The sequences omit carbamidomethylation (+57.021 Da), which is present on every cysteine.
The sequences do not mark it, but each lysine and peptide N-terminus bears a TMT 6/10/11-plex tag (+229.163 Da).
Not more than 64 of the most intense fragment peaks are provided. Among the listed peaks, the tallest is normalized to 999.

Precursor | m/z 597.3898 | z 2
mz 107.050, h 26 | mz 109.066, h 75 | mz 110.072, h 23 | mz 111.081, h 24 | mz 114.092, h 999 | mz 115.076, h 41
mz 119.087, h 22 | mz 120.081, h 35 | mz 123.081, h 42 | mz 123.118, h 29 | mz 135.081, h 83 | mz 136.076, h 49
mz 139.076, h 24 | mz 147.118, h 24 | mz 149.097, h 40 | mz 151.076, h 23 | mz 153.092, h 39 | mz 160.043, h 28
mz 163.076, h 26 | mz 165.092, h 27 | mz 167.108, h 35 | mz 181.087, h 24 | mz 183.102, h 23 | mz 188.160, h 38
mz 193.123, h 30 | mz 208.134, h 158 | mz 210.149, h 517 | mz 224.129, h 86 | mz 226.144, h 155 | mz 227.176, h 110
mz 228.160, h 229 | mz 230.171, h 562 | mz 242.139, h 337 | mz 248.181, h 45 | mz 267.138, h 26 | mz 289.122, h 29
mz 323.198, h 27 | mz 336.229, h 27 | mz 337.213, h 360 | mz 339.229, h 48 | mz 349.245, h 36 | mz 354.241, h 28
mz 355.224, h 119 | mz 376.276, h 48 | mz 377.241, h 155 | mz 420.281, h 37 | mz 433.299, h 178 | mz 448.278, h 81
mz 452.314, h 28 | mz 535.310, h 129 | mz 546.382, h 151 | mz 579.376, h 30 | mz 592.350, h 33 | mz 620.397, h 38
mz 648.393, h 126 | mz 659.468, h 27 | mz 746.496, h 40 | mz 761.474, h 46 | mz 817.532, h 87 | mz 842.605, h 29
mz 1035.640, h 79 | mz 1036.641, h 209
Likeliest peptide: FASLIGK - secure, 99%
Mods: only the fixed ones
Elemental formula: C51[13C]8H98N10[15N]2O13
Share of listed intensity explained: 28%
Bond coverage: 6 of 6
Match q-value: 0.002
Protein: Keratin, type II cytoskeletal 80 (Krt80, Q0VBK2)
Precursor neutral mass: 1192.765 Da
Residues whose order the peaks leave open: none
Peak annotations:
ion	m/z
whole tag	230.171
y2+	433.299
b1+	377.241
y3+	546.382
b3+	535.310
b4+	648.393
y6+	817.532
b2+	448.278
y1+	376.276
b5+	761.474
y5+	746.496
a4+	620.397
a2+	420.281
a1+	349.245
Imm-F	120.081
y4+	659.468

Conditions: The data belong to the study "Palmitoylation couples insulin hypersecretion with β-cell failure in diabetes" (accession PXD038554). Species sampled: Mus musculus. Islet lysates blocked with MMTS, palmitoylated proteins captured on thiopropyl-sepharose with hydroxylamine cleavage (acyl-RAC), trypsin digested, TMT10plex labelled, nano-LC-MS/MS on Q Exactive HF. Recorded for this sample: material: pancreatic islets; extract: acyl-RAC palmitoylated protein enrichment. Enzymatic digestion was performed using trypsin. Instrument of acquisition: Q Exactive HF.